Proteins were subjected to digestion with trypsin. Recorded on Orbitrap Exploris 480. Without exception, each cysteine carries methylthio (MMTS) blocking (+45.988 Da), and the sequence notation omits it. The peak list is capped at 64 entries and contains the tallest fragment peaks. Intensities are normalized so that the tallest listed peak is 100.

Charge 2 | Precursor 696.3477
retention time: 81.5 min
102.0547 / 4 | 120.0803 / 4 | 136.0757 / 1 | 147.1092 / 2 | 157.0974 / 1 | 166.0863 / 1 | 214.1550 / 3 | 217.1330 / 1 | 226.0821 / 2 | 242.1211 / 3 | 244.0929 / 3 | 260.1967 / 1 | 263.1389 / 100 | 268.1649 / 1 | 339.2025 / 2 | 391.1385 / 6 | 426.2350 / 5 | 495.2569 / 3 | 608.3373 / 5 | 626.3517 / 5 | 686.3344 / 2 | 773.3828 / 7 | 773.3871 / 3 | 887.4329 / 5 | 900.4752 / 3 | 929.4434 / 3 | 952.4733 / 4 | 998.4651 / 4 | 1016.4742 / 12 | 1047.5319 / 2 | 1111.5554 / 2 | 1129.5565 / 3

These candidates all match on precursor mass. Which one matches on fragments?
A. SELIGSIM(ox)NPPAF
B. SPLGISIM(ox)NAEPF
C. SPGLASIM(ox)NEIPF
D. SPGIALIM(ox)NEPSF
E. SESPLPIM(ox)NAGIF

Choose C, SPGLASIM(ox)NEIPF.

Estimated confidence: 99%
Matched peaks:
- 263.1389: y2
- 1016.4742: b10
- 608.3373: b7-H2O
- 887.4329: b9
- 426.2350: b5
- 626.3517: b7
- 998.4651: b10-H2O
- 120.0803: imm(F)
- 102.0547: imm(E)
- 952.4733: b10-CH4SO
- 244.0929: internal NE
- 1129.5565: b11
- 773.3871: b8
- 495.2569: b6-H2O
- 339.2025: internal PGLA
- 1111.5554: b11-H2O
- 226.0821: internal NE-H2O
- 268.1649: internal PGL
- 157.0974: a2
- 166.0863: y1